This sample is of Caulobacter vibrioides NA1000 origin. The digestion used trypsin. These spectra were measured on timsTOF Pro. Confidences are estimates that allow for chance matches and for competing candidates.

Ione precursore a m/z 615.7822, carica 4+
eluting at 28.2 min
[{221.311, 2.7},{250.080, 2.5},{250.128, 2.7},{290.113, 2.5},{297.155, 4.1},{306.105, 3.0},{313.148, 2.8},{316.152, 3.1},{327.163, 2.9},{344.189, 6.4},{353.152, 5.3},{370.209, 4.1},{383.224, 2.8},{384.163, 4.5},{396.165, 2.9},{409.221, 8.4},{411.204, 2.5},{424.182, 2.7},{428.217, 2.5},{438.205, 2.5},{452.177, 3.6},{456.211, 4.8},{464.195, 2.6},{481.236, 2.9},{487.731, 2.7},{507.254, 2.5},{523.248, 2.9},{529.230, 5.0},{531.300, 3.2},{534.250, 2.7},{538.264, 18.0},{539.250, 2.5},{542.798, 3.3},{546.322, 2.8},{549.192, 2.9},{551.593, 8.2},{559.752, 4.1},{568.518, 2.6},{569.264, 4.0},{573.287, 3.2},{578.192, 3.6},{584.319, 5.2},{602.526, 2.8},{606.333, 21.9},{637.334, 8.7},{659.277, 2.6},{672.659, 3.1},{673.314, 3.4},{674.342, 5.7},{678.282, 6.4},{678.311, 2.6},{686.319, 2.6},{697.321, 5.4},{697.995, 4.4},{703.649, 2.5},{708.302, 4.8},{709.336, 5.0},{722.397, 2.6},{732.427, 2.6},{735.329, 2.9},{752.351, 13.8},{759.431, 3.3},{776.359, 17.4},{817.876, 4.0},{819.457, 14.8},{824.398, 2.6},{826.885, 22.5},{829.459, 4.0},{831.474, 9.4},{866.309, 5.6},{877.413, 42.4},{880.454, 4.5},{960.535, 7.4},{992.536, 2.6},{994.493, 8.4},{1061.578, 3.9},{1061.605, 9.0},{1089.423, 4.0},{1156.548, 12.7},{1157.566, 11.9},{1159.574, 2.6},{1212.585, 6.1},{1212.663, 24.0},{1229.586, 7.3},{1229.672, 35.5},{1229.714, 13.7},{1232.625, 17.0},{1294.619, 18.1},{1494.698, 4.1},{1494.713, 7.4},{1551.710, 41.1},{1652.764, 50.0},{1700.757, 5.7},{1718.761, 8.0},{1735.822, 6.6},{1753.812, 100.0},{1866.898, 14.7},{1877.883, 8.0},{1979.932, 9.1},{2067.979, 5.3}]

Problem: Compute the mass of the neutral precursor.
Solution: 2459.100 Da, obtained as 4 × (m/z − 1.00728).

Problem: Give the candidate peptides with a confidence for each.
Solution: DGYGSNLTTGAEHYNKDVEAYR (prob. 0.99)

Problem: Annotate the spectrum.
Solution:
409.221	y3
538.264	y4
551.593	y14(3+)
637.334	y5
708.302	b20(3+)
735.329	y6-NH3
752.351	y6
776.359	y13(2+)
817.876	y14-H2O(2+)
826.885	y14(2+)
877.413	y15(2+)
880.454	y7
994.493	y8
1157.566	y9
1294.619	y10
1494.698	y12
1551.710	y13
1652.764	y14
1735.822	y15-H2O
1753.812	y15
1866.898	y16
2067.979	y18

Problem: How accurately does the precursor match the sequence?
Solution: The calculated value is m/z 615.7820, and the resulting error is +0.3 ppm.

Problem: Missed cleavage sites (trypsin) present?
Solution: 1, C-terminal to K16.

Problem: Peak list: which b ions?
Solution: b20.